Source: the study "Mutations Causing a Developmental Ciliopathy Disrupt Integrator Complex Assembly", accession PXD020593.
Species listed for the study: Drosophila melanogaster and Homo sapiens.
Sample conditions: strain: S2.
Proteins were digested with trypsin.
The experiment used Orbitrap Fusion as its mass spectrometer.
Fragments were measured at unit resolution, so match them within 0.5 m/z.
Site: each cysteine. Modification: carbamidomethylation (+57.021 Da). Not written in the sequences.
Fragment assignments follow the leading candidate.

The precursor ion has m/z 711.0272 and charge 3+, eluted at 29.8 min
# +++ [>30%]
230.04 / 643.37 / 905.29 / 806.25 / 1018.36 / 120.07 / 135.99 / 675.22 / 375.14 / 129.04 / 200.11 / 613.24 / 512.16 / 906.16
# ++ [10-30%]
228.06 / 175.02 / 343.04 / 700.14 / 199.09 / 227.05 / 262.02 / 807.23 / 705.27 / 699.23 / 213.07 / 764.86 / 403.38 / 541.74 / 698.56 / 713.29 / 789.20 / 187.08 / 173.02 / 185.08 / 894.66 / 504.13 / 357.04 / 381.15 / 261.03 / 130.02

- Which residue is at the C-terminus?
  Arginine, written R.

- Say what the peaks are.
  230.04	b2
643.37	y11++
905.29	y7
806.25	y6
1018.36	y8
135.99	imm. Y
675.22	y5
375.14	y3
512.16	y4
906.16	y7 isotope
175.02	y1
343.04	b3
700.14	b6-NH3
807.23	y6 isotope
705.27	p-H2O+++
764.86	y13++
789.20	y6-NH3
894.66	y15++
357.04	y3-H2O

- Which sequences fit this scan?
  DNIM[+15.9949]NIEPGILVMYHSIR
How sure: almost certain
Close rivals: n/a

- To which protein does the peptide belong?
  Integrator complex subunit 3 (IntS3, Q7PLS8, Drosophila melanogaster), residues 384 to 401.

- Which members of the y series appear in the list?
  y1, y3, y4, y5, y6, y7, y8, y11, y13 and y15.

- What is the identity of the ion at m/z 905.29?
  Identity of m/z 905.29: y7 - the last 7 residues (VMYHSIR), charge 1+.